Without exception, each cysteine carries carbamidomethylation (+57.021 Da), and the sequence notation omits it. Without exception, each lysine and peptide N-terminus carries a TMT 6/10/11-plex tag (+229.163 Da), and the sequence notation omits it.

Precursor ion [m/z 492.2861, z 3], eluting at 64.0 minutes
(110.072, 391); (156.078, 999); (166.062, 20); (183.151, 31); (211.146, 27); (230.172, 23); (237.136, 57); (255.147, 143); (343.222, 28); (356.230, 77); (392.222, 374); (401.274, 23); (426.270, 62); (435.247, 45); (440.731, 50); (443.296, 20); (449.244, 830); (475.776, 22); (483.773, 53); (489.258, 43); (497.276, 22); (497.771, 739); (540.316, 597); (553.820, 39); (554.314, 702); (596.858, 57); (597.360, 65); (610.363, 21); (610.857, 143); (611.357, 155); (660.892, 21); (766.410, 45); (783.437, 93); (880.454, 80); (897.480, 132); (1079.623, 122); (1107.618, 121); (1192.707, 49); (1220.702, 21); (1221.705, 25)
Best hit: GRPQDNPLIVH
P(correct): 99%
Mods: only the fixed ones | Precursor error: +7.4 ppm | Share of listed intensity explained: 83% | Backbone bonds with an ion: 7 of 10 | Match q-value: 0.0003 | Protein: Threonylcarbamoyl-AMP synthase (Dhaf_4831, B8FZ74) | Species: Desulfitobacterium hafniense | Stretches of unproven order: G1-R2, P3-D5
Fragment matches: y1 at 156.078; y2 at 255.147; b2 at 443.296; b5 at 783.437; b5++ at 392.222; b6 at 897.480; b6++ at 449.244; b7++ at 497.771; b8 at 1107.618; b8++ at 554.314; b9 at 1220.702; b9++ at 610.857; y2-H2O at 237.136; b2-NH3 at 426.270; b5-NH3 at 766.410; b6-NH3 at 880.454; b6-NH3++ at 440.731; b7-NH3++ at 489.258; a8 at 1079.623; a9 at 1192.707; int. PL-CO at 183.151; int. PL at 211.146; H immonium at 110.072; intact tag at 230.172; b9++ iso1 at 611.357; b9 iso1 at 1221.705

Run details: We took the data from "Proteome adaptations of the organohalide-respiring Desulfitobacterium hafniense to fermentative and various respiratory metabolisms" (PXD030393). Biological source: Desulfitobacterium hafniense DCB-2. Sample details: strain: DCB-2; material: cells; extract: OFF-Gel peptide fraction; fraction: 10. Proteins were cut into peptides with trypsin. Acquisition details: instrument Orbitrap Fusion Lumos, fragmentation HCD.